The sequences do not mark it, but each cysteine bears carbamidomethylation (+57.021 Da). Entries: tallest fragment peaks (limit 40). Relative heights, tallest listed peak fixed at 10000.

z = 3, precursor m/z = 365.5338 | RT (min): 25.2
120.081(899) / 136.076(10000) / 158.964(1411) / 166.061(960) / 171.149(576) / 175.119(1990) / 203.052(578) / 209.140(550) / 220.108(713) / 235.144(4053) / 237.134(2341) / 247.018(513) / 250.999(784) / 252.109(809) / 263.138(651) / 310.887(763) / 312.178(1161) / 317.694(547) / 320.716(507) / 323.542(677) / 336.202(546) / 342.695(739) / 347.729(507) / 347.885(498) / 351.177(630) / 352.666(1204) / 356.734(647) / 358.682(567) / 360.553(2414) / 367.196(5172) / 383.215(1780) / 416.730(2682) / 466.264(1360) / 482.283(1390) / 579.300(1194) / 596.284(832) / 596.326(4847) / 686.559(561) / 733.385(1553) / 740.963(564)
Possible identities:
  YVVHNVAHR (secure)
Molecular formula: C49H75N17O12; Precursor error: +1.3 ppm; Matched intensity: 73%; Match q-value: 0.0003; Precursor neutral mass: 1093.580 Da
Ions assigned: 136.076 Y immonium | 367.196 y6 2+ | 596.326 y5 | 235.144 a2 | 416.730 y7 2+ | 237.134 internal-VH | 175.119 y1 | 383.215 y3 | 733.385 y6 | 482.283 y4 | 466.264 y8 2+ | 579.300 y5-NH3 | 312.178 y2 | 596.284 b5-NH3 | 252.109 internal-HN | 263.138 b2 | 351.177 internal-VHN | 358.682 y6-NH3 2+ | 209.140 internal-VH-CO | 336.202 internal-VVH

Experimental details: Protease used: trypsin. Spectra from Q Exactive HF.